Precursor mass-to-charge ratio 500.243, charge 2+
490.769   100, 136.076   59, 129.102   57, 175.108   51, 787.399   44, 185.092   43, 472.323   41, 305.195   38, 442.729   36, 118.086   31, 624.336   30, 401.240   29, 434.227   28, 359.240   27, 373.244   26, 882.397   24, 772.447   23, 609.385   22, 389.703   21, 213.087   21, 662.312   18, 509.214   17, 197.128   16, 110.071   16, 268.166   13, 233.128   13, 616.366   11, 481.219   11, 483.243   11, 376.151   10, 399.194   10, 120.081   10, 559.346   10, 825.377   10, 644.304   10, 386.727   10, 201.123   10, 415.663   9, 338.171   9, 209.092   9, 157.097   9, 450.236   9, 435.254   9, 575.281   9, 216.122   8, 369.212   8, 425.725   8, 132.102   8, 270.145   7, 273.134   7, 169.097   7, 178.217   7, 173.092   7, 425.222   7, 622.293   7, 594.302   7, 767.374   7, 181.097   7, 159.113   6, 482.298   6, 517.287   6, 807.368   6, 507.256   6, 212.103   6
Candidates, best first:
* DPYKASYGV (confidence 99%)
Matched intensity: 37%; Source protein: Stomatin-like protein 2, mitochondrial (STOML2, Q9UJZ1); Position in protein: 111-119; Observed mass: 998.471 Da; Residues the ladder does not order: K4-A5
Ion assignments:
490.769   100 unassigned, 136.076   59 imm(Y), 129.102   57 unassigned, 175.108   51 y2, 787.399   44 y7, 185.092   43 a2, 472.323   41 unassigned, 305.195   38 unassigned, 442.729   36 y8++, 118.086   31 y1, 624.336   30 y6, 401.240   29 unassigned, 434.227   28 unassigned, 359.240   27 unassigned, 373.244   26 unassigned, 882.397   24 b8, 772.447   23 unassigned, 609.385   22 unassigned, 389.703   21 unassigned, 213.087   21 b2, 662.312   18 b6, 509.214   17 unassigned, 197.128   16 unassigned, 110.071   16 unassigned, 268.166   13 unassigned, 233.128   13 unassigned, 616.366   11 unassigned, 481.219   11 unassigned, 483.243   11 unassigned, 376.151   10 b3, 399.194   10 unassigned, 120.081   10 unassigned, 559.346   10 unassigned, 825.377   10 b7, 644.304   10 b6-H2O, 386.727   10 unassigned, 201.123   10 unassigned, 415.663   9 unassigned, 338.171   9 y3, 209.092   9 unassigned, 157.097   9 y2-H2O, 450.236   9 int. YKAS, 435.254   9 unassigned, 575.281   9 b5, 216.122   8 unassigned, 369.212   8 unassigned, 425.725   8 unassigned, 132.102   8 unassigned, 270.145   7 unassigned, 273.134   7 unassigned, 169.097   7 unassigned, 178.217   7 unassigned, 173.092   7 unassigned, 425.222   7 unassigned, 622.293   7 unassigned, 594.302   7 unassigned, 767.374   7 unassigned, 181.097   7 unassigned, 159.113   6 unassigned, 482.298   6 unassigned, 517.287   6 unassigned, 807.368   6 b7-H2O, 507.256   6 unassigned, 212.103   6 unassigned

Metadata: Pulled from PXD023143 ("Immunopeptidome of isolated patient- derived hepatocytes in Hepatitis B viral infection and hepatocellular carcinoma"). Organism: Homo sapiens. Conditions of this sample: extract: HLA-I bound peptides (immunoprecipitation). Digestion enzyme: none used. The fragmentation method was HCD, and the measurements were made on Orbitrap Fusion Lumos.